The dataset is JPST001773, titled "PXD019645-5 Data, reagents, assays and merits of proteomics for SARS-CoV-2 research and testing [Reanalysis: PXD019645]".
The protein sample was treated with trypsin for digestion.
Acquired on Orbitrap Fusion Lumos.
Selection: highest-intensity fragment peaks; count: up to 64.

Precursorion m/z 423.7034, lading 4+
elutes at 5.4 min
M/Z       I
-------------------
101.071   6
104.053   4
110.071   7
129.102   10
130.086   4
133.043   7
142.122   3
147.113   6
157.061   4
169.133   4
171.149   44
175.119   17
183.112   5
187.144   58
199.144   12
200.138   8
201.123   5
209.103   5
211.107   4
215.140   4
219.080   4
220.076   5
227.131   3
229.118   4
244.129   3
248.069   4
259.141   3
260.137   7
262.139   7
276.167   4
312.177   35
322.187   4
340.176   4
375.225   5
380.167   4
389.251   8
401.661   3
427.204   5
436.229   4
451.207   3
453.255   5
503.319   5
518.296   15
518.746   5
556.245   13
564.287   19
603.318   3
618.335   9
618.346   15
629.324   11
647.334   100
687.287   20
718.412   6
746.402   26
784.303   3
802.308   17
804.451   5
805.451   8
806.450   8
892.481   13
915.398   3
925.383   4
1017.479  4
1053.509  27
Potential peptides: {"LAHGGQVNLDMEDHR": "very high, 99%"}
Modified residues: none; Chemical formula: C69H110N24O24S; Calculated monoisotopic mass: 1690.7846 Da; Precursor mass error: -0.0 ppm; Share of listed intensity explained: 24%; Bond coverage: 10 of 14; Order not shown by the fragments: L1-H3, V7-N8
Assigned peaks: y1 = 175.119, y2 = 312.177, y3 = 427.204, y4 = 556.245, y5 = 687.287, y6 = 802.308, y6²⁺ = 401.661, y7 = 915.398, b3 = 322.187, b5 = 436.229, b6 = 564.287, y6-H2O = 784.303, internal HGGQ = 380.167, imm Q = 101.071, imm M = 104.053, imm H = 110.071